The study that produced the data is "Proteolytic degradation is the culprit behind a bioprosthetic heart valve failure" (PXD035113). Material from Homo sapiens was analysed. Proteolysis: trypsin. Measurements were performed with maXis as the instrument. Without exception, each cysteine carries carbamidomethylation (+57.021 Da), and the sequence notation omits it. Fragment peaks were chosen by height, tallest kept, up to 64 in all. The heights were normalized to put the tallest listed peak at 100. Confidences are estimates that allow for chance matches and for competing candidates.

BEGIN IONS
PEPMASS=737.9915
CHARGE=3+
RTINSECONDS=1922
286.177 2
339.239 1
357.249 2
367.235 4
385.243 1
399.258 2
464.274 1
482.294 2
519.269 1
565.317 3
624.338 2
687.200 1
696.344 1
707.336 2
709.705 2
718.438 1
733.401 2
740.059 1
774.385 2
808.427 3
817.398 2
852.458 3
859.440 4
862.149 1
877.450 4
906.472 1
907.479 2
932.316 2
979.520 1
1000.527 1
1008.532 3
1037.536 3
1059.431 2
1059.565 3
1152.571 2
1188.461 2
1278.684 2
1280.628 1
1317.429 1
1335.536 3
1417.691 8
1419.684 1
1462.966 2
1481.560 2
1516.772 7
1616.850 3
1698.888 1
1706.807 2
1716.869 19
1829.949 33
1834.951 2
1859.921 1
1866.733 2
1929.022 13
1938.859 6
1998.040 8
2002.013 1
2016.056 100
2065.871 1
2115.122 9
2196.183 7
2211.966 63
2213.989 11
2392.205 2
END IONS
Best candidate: CLCACPFKFEGIACEISK + a sodium ion in place of a proton (+21.982 Da) (site open) (40%)
Marked peaks: prec = 2211.97 | y16 = 1938.86 | y8-H2O = 859.44 | y8 = 877.45 | b10 = 1335.54 | y6 = 707.34 | y13^2 = 774.39 | b17 = 2065.87